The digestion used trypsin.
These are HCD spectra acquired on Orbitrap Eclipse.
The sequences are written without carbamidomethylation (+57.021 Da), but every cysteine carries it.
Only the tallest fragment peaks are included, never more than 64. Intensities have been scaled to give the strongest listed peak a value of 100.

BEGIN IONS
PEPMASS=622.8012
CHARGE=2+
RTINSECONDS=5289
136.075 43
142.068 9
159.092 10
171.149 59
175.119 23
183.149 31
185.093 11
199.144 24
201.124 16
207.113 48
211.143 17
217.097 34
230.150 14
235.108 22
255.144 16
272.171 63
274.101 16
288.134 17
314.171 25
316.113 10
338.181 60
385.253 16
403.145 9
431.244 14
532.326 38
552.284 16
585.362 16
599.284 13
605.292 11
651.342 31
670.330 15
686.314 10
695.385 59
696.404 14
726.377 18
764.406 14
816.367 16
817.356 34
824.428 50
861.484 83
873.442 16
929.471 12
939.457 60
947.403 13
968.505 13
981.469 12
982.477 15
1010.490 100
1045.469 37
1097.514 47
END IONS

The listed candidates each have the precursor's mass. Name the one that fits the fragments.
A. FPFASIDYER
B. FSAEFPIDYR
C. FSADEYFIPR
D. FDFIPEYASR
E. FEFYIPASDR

Option C. b and y ions matched to peaks: 2 for A, 6 for B, 10 for C, 2 for D and 2 for E.

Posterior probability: 99%
Fragment ions: y1 (175.119) | y2 (272.171) | y3 (385.253) | y4 (532.326) | y5 (695.385) | y6 (824.428) | y7 (939.457) | y8 (1010.490) | y9 (1097.514) | b2 (235.108) | y2-NH3 (255.144) | b2-H2O (217.097) | b3-H2O (288.134) | a2 (207.113) | internal IP-CO (183.149) | internal IP (211.143) | internal SAD (274.101) | internal ADE (316.113) | internal SADE (403.145) | Y immonium (136.075)
Likely co-fragmented peptide: TKPSPSQFMPLVVDYR (3+), giving b2 (230.150) | y2 (338.181) | y5 (651.342) | b7 (726.377) | y7 (861.484) | b8 (873.442)